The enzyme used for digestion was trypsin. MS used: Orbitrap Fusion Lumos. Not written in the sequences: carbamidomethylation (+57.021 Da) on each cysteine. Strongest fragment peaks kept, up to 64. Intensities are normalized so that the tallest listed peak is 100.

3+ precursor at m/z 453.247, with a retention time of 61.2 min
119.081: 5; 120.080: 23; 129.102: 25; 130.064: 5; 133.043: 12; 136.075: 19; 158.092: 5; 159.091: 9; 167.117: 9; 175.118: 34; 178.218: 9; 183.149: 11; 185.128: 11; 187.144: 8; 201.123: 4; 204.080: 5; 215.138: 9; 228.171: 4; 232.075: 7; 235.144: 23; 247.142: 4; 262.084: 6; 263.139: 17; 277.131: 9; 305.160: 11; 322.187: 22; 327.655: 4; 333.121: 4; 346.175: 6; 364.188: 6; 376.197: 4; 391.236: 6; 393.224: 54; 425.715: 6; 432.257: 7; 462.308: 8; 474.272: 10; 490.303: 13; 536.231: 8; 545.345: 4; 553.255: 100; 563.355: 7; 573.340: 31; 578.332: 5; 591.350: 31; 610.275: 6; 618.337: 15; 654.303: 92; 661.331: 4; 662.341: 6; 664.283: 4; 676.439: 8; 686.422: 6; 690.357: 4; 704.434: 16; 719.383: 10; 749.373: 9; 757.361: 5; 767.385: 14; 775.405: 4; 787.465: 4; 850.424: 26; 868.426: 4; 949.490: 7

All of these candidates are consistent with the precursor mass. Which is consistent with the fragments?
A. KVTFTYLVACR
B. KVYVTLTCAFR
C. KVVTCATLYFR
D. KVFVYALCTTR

B, that is, KVYVTLTCAFR. For the b and y ions, the match counts are 3 for A, 14 for B, 3 for C and 2 for D.

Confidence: very high
Assignments:
553.255 y(4)+
654.303 y(5)+
393.224 y(3)+
175.118 y(1)+
573.340 b(5)-H2O+
591.350 b(5)+
850.424 y(7)-H2O+
235.144 int. VY-CO
120.080 imm F
322.187 y(2)+
136.075 imm Y
263.139 int. VY
704.434 b(6)+
767.385 y(6)+
490.303 b(4)+
133.043 imm C(cam)
305.160 y(2)-NH3+
277.131 y(4)++
749.373 y(6)-H2O+
215.138 int. TL
187.144 int. TL-CO
536.231 y(4)-NH3+
462.308 a(4)+
676.439 a(6)+
949.490 y(8)-H2O+
563.355 a(5)+
232.075 int. CA
364.188 int. YVT
262.084 int. TC
346.175 int. YVT-H2O
686.422 b(6)-H2O+
425.715 y(7)-H2O++
391.236 b(3)+
204.080 int. CA-CO
158.092 y(1)-NH3+
868.426 y(7)+
327.655 y(5)++
201.123 int. VT
376.197 y(3)-NH3+
787.465 b(7)-H2O+
333.121 int. TCA
228.171 b(2)+